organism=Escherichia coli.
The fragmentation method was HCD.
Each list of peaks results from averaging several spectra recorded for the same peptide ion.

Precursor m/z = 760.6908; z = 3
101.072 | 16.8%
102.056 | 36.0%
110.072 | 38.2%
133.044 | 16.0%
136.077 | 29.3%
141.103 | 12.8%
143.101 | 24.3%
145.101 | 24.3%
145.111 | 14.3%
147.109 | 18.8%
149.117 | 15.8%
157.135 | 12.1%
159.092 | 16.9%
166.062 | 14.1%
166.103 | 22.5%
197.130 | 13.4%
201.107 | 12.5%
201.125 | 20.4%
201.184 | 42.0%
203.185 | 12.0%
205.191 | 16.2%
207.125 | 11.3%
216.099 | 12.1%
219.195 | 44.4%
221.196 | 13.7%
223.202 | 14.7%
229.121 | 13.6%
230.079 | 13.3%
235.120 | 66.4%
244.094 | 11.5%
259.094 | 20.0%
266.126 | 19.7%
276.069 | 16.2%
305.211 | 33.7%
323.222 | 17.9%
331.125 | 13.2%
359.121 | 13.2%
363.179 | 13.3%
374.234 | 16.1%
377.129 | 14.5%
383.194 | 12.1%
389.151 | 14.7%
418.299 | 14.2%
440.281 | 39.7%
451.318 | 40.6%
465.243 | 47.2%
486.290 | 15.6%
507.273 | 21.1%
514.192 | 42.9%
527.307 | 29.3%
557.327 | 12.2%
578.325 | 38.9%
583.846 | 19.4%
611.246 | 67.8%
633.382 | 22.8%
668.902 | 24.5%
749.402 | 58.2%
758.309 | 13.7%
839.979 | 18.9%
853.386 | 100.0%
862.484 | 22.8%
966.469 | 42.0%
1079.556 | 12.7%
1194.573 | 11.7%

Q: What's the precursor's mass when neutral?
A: Computed: 2279.051 Da. Method: (m/z − 1.00728) × 3.

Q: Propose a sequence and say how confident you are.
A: (+304.21)-C(+57.02)LC(+57.02)DLIDNTLFPHQDD
Certainty: 0.99

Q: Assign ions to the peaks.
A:
101.072: immonium Q
110.072: immonium H
133.044: immonium C(cam)
305.211: cleaved tag
331.125: DNT internal
359.121: y3-18
363.179: PHQ internal
377.129: y3
389.151: LC(+57.02)D internal
465.243: b1
514.192: y4
578.325: b2
611.246: y5
758.309: y6
853.386: b4
966.469: b5
1079.556: b6
1194.573: b7

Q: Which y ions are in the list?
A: y3, y4, y5 and y6.

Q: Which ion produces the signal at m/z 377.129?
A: m/z 377.129: y3, the last 3 residues (QDD), charge 1+.

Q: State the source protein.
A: DnaA initiator-associating protein DiaA (diaA, P66817), residues 181 to 196.